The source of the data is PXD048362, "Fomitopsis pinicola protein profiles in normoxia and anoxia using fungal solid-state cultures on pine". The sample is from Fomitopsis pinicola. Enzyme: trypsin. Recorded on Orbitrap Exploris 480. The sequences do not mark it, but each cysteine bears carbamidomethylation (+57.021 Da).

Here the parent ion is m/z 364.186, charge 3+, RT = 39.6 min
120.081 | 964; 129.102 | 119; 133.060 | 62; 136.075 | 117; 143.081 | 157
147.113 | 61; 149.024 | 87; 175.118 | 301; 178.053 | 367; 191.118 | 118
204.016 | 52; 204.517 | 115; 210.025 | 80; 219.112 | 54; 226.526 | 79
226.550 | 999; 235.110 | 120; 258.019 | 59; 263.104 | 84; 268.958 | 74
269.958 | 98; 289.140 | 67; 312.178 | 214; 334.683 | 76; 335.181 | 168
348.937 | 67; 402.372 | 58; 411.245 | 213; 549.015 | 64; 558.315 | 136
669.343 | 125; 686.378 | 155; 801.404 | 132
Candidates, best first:
1. AAFDQFVHR, probability 99%
Mods: none
Chemical formula: C50H71N15O13
Theoretical neutral mass: 1089.5356 Da
Matched intensity: 52%
Precursor neutral mass: 1089.536 Da
Annotated peaks: 175.118 -> y1; 312.178 -> y2; 411.245 -> y3; 558.315 -> y4; 686.378 -> y5; 801.404 -> y6; 143.081 -> b2; 669.343 -> y5-NH3; 335.181 -> y5-NH3++; 191.118 -> int AF-CO; 219.112 -> int AF; 235.110 -> int FD-CO; 263.104 -> int FD; 120.081 -> immonium F